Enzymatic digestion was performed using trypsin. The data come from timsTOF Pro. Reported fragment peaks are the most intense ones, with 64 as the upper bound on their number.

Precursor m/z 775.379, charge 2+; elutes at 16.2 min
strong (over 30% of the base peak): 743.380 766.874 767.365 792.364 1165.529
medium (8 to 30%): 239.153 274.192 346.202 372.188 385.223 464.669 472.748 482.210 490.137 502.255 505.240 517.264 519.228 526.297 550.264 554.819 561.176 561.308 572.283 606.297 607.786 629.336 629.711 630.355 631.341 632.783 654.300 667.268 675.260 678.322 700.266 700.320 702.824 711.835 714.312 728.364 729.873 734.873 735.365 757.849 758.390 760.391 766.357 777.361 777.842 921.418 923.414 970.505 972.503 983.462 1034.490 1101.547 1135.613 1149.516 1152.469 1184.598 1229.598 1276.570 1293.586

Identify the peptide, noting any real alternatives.
1) KQQMLENQM(+15.99)EVR (confident)

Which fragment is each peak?
274.192: y2, 550.264: y4, 678.322: y5, 792.364: y6, 921.418: y7, 1034.490: y8, 1165.529: y9, 1293.586: y10, 385.223: b3, 629.336: b5, 758.390: b6, 1276.570: b10, 728.364: y6-CH4SO, 1229.598: y10-CH4SO, 702.824: y11-NH3^2, 239.153: b2-H2O, 983.462: b8-NH3, 743.380: prec-CH4SO^2, 766.357: prec-H2O^2, 766.874: prec-NH3^2

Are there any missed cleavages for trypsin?
1: after K1.